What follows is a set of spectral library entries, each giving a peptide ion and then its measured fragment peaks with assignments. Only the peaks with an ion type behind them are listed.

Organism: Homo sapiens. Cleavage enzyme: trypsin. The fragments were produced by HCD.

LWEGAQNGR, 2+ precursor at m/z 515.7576
159.0923 : 9 "W immonium"
175.1196 : 2 "y1"
232.1413 : 2 "y2"
272.1768 : 35 "a2"
288.1354 : 2 "int WE-CO"
300.1719 : 30 "b2"
316.1306 : 5 "int WE"
329.1582 : 1 "y3-NH3"
346.1849 : 4 "y3"
429.2152 : 2 "b3"
450.7036 : 10 "y8-NH3^2"
457.2174 : 1 "y4-NH3"
459.2170 : 4 "y8^2"
474.2441 : 6 "y4"
545.2814 : 7 "y5"
585.2764 : 2 "y6-NH3"
602.3030 : 58 "y6"
713.3353 : 10 "y7-H2O"
714.3243 : 3 "y7-NH3"
731.3461 : 100 "y7"
917.4257 : 10 "y8"
Confidence: 0.99

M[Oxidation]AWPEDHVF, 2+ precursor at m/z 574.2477
110.0716 : 5 "H immonium"
120.0811 : 7 "F immonium"
155.0819 : 3 "b2-CH4SO"
159.0920 : 52 "W immonium"
166.0866 : 3 "y1"
191.0853 : 42 "a2"
219.0802 : 34 "b2"
237.1351 : 4 "int HV"
253.0936 : 3 "int DH"
265.1552 : 4 "y2"
341.1617 : 22 "b3-CH4SO"
342.1306 : 3 "int PED"
352.1625 : 4 "int DHV"
372.1726 : 5 "y6^2"
377.1651 : 4 "a3"
387.1493 : 2 "b3-H2O"
402.2147 : 9 "y3"
405.1602 : 60 "b3"
442.1752 : 7 "b7^2"
465.2134 : 3 "y7^2"
479.1898 : 26 "int PEDH"
481.2054 : 2 "int EDHV"
491.7096 : 2 "b8^2"
517.2419 : 8 "y4"
542.2501 : 7 "prec-CH4SO^2"
578.2584 : 50 "int PEDHV"
646.2843 : 4 "y5"
682.2842 : 3 "b6-CH4SO"
725.3273 : 6 "y6-H2O"
743.3373 : 100 "y6"
746.2838 : 2 "b6"
819.3443 : 2 "b7-CH4SO"
883.3419 : 4 "b7"
911.4067 : 4 "y7-H2O"
929.4166 : 32 "y7"
1000.4545 : 5 "y8"
Confidence: 0.99

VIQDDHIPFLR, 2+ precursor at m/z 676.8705
120.0811 : 16 "F immonium"
175.1193 : 24 "y1"
183.1495 : 8 "int IP-CO"
185.1651 : 37 "a2"
211.1444 : 12 "int IP"
213.1602 : 15 "b2"
242.1504 : 6 "int IQ"
244.0933 : 5 "int QD"
341.2194 : 5 "b3"
357.1775 : 8 "int IQD"
506.7655 : 5 "y8^2"
532.3253 : 100 "y4"
561.7895 : 31 "y9-H2O^2"
562.2839 : 34 "y9-NH3^2"
570.7948 : 28 "y9^2"
627.3366 : 32 "y10^2"
645.4093 : 20 "y5"
667.8649 : 8 "prec-H2O^2"
680.3382 : 12 "a6"
708.3321 : 29 "b6"
782.4684 : 29 "y6"
793.4207 : 7 "a7"
821.4166 : 26 "b7"
897.4949 : 18 "y7"
1012.5217 : 30 "y8"
1122.5658 : 8 "y9-H2O"
1123.5562 : 11 "y9-NH3"
1140.5806 : 42 "y9"
Confidence: 0.99

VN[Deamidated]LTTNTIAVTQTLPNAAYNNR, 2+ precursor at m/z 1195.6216
175.1194 : 2 "y1"
216.0985 : 1 "int TN"
289.1629 : 3 "y2"
299.1362 : 2 "int TTN-H2O"
317.1468 : 2 "int TTN"
328.1880 : 2 "b3"
400.2208 : 1 "int NTIA"
403.2065 : 7 "y3"
411.2257 : 3 "b4-H2O"
418.1950 : 1 "int TTNT"
429.2363 : 3 "b4"
430.2330 : 1 "int LTTN"
512.2738 : 4 "b5-H2O"
530.2843 : 1 "b5"
566.2704 : 11 "y4"
626.3167 : 2 "b6-H2O"
637.3079 : 10 "y5"
644.3275 : 3 "b6"
708.3455 : 5 "y6"
727.3649 : 10 "b7-H2O"
728.3563 : 4 "b7-NH3"
745.3757 : 8 "b7"
822.3877 : 2 "y7"
840.4496 : 9 "b8-H2O"
841.4401 : 7 "b8-NH3"
858.4601 : 5 "b8"
902.4158 : 5 "y8-NH3"
911.4872 : 8 "b9-H2O"
912.4770 : 8 "b9-NH3"
919.4418 : 100 "y8"
929.4976 : 8 "b9"
1010.5558 : 5 "b10-H2O"
1011.5473 : 5 "b10-NH3"
1028.5664 : 6 "b10"
1032.5266 : 22 "y9"
1111.6044 : 2 "b11-H2O"
1129.6144 : 2 "b11"
1133.5746 : 24 "y10"
1243.6229 : 1 "y11-H2O"
1244.6121 : 3 "y11-NH3"
1261.6335 : 18 "y11"
1340.7111 : 3 "b13-H2O"
1344.6705 : 2 "y12-H2O"
1345.6605 : 4 "y12-NH3"
1358.7214 : 2 "b13"
1362.6823 : 60 "y12"
1444.7300 : 2 "y13-NH3"
1453.7950 : 1 "b14-H2O"
1454.7933 : 1 "b14-H2O iso1"
1461.7500 : 24 "y13"
1514.7759 : 2 "y14-H2O"
1515.7666 : 4 "y14-NH3"
1532.7880 : 45 "y14"
1645.8732 : 10 "y15"
1746.9203 : 5 "y16"
1860.9642 : 3 "y17"
1962.0104 : 1 "y18"
Confidence: 0.98